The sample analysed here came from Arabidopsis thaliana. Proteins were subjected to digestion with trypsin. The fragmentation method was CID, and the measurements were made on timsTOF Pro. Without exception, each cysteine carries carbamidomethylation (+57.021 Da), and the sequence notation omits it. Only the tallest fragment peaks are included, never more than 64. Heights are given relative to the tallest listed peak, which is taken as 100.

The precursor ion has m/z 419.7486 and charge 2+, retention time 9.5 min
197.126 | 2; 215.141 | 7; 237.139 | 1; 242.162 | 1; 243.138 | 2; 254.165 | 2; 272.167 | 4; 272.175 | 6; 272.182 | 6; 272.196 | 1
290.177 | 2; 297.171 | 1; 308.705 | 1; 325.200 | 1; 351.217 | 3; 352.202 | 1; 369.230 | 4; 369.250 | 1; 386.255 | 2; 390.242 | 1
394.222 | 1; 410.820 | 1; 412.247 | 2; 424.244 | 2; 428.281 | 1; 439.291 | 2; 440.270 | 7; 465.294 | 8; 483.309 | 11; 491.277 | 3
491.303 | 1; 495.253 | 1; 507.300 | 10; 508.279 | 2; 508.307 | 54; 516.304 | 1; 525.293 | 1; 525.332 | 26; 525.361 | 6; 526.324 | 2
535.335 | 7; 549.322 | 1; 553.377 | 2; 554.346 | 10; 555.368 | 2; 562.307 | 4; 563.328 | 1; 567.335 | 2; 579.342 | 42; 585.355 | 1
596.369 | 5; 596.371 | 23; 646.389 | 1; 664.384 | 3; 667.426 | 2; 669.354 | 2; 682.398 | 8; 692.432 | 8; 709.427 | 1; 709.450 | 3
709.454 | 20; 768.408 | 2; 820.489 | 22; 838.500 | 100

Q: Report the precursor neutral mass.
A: That works out to 837.483 Da: (m/z − 1.00728) × 2.

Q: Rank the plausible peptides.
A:
1. ELAPRPR | firm, 99%

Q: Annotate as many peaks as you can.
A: y2+ = 272.175 | y3+ = 428.281 | y4+ = 525.332 | y5+ = 596.369 | y6+ = 709.450 | b2+ = 243.138 | b5+ = 567.335 | b6+ = 664.384 | y2-H2O+ = 254.165 | y4-NH3+ = 508.307 | y5-NH3+ = 579.342 | y5-NH3++ = 290.177 | y6-NH3+ = 692.432 | b5-H2O+ = 549.322 | a2+ = 215.141 | prec+ = 838.500 | int APR = 325.200 | int PRP = 351.217

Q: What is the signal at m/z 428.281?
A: m/z 428.281 is y3+: the last 3 residues (RPR), charge 1+.

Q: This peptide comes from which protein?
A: Large ribosomal subunit protein eL36y (RPL36B, Q9M352), residues 24 to 30.